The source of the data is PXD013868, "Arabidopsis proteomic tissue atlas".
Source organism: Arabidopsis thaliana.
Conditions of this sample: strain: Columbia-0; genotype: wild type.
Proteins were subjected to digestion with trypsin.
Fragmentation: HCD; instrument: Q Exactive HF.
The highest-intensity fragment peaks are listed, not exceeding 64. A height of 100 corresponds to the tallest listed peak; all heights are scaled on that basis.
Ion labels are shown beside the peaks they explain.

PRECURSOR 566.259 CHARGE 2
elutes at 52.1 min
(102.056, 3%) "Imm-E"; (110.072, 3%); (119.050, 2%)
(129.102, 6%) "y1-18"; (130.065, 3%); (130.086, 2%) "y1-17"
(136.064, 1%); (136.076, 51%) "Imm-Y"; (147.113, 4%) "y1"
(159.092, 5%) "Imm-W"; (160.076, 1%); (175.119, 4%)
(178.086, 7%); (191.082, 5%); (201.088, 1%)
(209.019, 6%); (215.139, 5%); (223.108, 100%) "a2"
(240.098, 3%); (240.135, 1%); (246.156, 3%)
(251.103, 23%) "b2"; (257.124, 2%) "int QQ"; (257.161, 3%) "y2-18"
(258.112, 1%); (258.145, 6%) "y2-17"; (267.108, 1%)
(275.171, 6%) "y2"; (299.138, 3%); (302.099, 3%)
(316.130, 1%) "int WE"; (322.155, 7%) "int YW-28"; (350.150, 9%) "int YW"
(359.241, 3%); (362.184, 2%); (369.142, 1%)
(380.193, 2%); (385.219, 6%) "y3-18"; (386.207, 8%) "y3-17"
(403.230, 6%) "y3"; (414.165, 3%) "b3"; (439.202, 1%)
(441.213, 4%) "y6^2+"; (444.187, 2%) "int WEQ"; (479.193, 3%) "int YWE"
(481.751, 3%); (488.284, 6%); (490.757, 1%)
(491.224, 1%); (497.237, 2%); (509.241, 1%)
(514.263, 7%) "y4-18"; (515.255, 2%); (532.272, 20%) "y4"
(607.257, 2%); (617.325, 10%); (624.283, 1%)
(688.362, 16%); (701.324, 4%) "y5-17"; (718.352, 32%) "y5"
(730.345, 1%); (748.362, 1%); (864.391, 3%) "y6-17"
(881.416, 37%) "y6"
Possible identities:
1. SYYWEQQK (confident, 99%)
Modifications: none; Matched intensity: 76%
Probably co-isolated: ELHEKEEIAEEIAR, charge 3, m/z 565.96; its peaks: y1 175.119, y2 246.156, y3 359.241, b3 380.193, y4 488.284, y5 617.325, y6 688.362